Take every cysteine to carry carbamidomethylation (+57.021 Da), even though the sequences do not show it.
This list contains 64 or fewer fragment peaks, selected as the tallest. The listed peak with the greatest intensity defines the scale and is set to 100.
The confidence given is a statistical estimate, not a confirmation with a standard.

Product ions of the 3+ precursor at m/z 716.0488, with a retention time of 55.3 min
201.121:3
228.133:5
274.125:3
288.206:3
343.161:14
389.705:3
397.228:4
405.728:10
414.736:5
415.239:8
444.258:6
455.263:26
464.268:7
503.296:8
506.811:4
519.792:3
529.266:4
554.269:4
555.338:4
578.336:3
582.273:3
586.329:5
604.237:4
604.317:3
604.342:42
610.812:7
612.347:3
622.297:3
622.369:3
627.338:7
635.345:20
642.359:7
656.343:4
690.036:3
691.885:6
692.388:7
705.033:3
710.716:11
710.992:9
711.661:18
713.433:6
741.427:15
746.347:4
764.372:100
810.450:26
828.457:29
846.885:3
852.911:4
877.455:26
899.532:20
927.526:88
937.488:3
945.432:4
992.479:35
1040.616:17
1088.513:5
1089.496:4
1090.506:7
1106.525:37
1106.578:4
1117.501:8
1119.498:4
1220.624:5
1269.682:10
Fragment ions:
288.206 → y2
503.296 → y4
604.342 → y5
764.372 → y6
877.455 → y7
992.479 → y8
1106.525 → y9
444.258 → b4
642.359 → b6
741.427 → b7
828.457 → b8
414.736 → b8 2+
927.526 → b9
464.268 → b9 2+
1040.616 → b10
1269.682 → b12
635.345 → b12 2+
691.885 → b13 2+
586.329 → y5-H2O
1088.513 → y9-H2O
1089.496 → y9-NH3
810.450 → b8-H2O
405.728 → b8-H2O 2+
455.263 → b9-H2O 2+
713.433 → a7
899.532 → a9
228.133 → internal-IN
274.125 → internal-LC
343.161 → internal-IND
692.388 → b13 2+ M+1
Top hit: TSVRPTVSVINDLCTNTIR (prob. 99%)
Formula: C89H156N28O31S | Mass error: +1.6 ppm | Intensity explained: 78% | Bond coverage: 12 of 18 | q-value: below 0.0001 | Observed mass: 2145.125 Da

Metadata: The biological source of the sample is Adineta vaga. Conditions of this sample: material: whole animal soluble protein extract. The protease used was trypsin. The measurements were made on timsTOF Pro.